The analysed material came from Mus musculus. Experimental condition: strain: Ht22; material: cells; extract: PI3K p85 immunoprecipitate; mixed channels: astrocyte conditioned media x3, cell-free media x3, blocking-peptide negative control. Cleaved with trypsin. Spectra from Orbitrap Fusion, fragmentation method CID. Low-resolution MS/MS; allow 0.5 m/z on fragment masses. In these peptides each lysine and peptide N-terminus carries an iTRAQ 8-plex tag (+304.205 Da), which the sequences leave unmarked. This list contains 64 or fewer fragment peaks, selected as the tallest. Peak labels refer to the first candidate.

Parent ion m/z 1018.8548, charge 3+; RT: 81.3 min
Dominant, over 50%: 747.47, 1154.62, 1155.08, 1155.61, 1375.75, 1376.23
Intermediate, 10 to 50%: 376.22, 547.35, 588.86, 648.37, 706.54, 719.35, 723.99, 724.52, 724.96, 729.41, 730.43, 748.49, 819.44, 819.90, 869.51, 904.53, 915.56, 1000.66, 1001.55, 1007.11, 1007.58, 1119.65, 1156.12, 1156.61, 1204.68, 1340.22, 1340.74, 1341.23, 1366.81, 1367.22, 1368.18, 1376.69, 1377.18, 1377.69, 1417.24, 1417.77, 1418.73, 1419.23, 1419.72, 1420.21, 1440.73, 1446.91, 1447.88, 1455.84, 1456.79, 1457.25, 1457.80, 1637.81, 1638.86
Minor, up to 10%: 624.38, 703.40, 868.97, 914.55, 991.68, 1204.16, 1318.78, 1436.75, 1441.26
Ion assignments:
* 376.22 = b1
* 547.35 = b3
* 648.37 = b4
* 706.54 = y3
* 719.35 = a5 or y13(2+)
* 747.47 = b5
* 748.49 = b5 iso1
* 819.90 = y16(2+)
* 868.97 = y17(2+)
* 904.53 = y18(2+)
* 991.68 = b7
* 1000.66 = b23-H2O(2+)
* 1119.65 = b9
* 1155.08 = y24(2+)
* 1204.16 = y25(2+)
* 1318.78 = b12
* 1340.22 = y28(2+)
* 1417.77 = b13
* 1418.73 = y13-H2O
* 1436.75 = y13
* 1440.73 = b28(2+)
* 1637.81 = y16
* 1638.86 = y16 iso1
Sequences that fit: {"AGNTVPFGAGAAVGGSGGGGGGGSEDVKR": "90%"}
Chemical formula: C114[13C]14H208N40[15N]2O44 | Mass error: -10.3 ppm | Matched intensity: 37% | Bonds covered: 12 of 28 | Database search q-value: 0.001 | Taxon: Mus musculus | Order not shown by the fragments: G2-N3, P6-F7, G8-A9, G10-A11, G14-S16, G17-D26, V27-K28